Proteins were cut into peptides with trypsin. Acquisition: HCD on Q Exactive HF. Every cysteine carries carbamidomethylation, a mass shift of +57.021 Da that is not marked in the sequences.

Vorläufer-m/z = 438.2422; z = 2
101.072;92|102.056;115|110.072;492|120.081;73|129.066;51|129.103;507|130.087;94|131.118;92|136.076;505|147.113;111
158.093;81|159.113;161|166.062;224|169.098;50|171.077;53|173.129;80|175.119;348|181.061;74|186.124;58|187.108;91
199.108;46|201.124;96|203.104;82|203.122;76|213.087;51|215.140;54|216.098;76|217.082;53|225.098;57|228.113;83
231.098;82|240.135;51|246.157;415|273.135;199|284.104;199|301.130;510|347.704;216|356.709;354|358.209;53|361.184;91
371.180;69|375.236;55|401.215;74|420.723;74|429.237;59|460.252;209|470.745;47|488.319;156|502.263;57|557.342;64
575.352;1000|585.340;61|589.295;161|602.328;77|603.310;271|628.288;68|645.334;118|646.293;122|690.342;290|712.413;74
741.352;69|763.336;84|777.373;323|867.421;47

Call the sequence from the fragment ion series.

For precursor m/z 438.2422 and charge 2+: neutral mass 874.470 Da.

y series, read from the C-terminus, beginning at water plus a proton (19.018):
y1 175.119: +156.101 = R
y3 375.236: +200.117 = a gap consistent with L/I + S, or T + V
y4 488.319: +113.083 = L/I
y5 575.352: +87.033 = S
y6 712.413: +137.061 = H
The whole peptide (MH+) lies 163.06 above the last y ion, matching Y

These singly charged ions give only part of the sequence: YHSL{200.117}R. Any L could be I.

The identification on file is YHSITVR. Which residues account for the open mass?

TV weighs 200.116, for the gap of 200.117.
Calculated mass 874.466 Da; observed 874.470 Da.

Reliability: 0.99
Fragment assignments: {"575.352": "y5", "301.130": "b2", "136.076": "Imm-Y", "110.072": "Imm-H", "356.709": "y6²⁺", "175.119": "y1", "347.704": "y6-H2O²⁺", "273.135": "a2", "488.319": "y4", "201.124": "internal SI", "158.093": "y1-NH3", "173.129": "internal SI-CO", "712.413": "y6", "557.342": "y5-H2O", "429.237": "p-H2O²⁺", "225.098": "internal HS", "375.236": "y3", "215.140": "internal IT", "358.209": "y3-NH3"}